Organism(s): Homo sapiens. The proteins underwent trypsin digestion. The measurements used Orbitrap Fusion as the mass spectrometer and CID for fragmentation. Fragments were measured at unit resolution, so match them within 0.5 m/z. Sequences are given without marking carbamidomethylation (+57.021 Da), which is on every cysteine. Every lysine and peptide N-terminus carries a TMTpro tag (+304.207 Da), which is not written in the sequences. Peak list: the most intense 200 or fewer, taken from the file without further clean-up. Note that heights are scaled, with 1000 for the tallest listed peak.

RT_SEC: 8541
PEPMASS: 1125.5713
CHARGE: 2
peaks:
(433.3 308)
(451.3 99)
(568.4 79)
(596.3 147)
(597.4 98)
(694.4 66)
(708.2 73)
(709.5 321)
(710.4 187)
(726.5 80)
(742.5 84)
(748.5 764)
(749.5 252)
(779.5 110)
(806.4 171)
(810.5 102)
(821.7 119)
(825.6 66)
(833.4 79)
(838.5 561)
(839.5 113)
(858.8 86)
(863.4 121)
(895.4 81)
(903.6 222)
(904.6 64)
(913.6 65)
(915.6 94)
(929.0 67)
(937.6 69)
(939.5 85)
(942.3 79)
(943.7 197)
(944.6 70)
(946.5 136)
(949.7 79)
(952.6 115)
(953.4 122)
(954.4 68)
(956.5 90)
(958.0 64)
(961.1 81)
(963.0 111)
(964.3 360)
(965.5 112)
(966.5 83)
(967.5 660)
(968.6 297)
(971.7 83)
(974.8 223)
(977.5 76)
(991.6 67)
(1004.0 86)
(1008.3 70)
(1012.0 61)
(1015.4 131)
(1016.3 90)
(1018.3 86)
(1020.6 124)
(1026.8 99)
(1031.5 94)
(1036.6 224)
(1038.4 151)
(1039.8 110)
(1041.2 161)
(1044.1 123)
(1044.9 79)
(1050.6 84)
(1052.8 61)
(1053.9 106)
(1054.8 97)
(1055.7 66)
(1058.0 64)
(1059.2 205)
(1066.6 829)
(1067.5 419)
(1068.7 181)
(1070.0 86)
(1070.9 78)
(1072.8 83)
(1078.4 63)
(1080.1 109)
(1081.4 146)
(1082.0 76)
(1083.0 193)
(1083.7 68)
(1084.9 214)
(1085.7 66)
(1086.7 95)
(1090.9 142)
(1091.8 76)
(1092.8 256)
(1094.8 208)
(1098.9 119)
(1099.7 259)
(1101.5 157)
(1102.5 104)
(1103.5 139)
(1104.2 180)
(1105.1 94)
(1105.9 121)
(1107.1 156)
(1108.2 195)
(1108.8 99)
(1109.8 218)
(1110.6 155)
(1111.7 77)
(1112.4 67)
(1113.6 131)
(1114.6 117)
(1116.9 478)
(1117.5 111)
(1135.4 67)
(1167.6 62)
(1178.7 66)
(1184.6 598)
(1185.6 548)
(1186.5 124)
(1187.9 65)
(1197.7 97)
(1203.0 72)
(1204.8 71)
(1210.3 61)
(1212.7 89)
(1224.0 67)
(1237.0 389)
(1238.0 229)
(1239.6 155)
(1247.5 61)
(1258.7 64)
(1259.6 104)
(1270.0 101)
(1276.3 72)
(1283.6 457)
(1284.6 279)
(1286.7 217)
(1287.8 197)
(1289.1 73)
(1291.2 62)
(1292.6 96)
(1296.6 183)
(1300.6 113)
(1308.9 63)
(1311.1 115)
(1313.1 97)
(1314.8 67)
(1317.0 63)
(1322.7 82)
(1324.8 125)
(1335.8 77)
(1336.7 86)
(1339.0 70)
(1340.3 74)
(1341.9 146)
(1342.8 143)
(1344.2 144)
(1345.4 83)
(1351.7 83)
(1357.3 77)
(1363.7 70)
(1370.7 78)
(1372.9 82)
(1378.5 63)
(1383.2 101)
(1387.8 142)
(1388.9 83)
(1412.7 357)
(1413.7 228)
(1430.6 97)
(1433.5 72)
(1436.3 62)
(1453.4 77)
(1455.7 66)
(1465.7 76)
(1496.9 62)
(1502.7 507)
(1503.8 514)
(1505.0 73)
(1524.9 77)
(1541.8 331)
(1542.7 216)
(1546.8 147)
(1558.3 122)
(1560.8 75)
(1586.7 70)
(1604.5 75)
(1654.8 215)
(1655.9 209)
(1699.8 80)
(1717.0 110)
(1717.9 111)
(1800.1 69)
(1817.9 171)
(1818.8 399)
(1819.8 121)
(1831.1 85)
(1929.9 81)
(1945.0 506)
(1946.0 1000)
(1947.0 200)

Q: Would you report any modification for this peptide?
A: Negative.

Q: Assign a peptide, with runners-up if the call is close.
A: QYLEEVGYTDTILDMR (very strong)

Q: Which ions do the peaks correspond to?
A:
b1: 433.3
a2: 568.4
b2: 596.3
b3: 709.5
b3 isotope: 710.4
y6: 748.5
y6 isotope: 749.5
a4: 810.5
b4: 838.5
b4 isotope: 839.5
y7: 863.4
y8-H2O: 946.5
b5-H2O: 949.7
b5: 967.5
b5 isotope: 968.6
b6: 1066.6
b6 isotope: 1067.5
precursor-H2O^2+: 1116.9
y10-NH3: 1167.6
y10: 1184.6
y10 isotope: 1185.6
a8: 1258.7
y11: 1283.6
y11 isotope: 1284.6
b8: 1286.7
b8 isotope: 1287.8
b9-NH3: 1370.7
b9: 1387.8
b9 isotope: 1388.9
y12: 1412.7
y12 isotope: 1413.7
b10: 1502.7
b10 isotope: 1503.8
y13: 1541.8
y13 isotope: 1542.7
b11-NH3: 1586.7
y14: 1654.8
y14 isotope: 1655.9
b12: 1717.0
b12 isotope: 1717.9
y15: 1817.9
b14: 1945.0

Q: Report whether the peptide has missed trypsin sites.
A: The peptide contains none.

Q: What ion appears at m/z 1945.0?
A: Peak at m/z 1945.0, assigned b14: the first 14 residues (QYLEEVGYTDTILD), charge 1+.

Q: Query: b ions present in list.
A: b1, b2, b3, b4, b5, b6, b8, b9, b10, b12 and b14.

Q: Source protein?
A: Striatin-4 (STRN4, Q9NRL3), residues 180 to 195.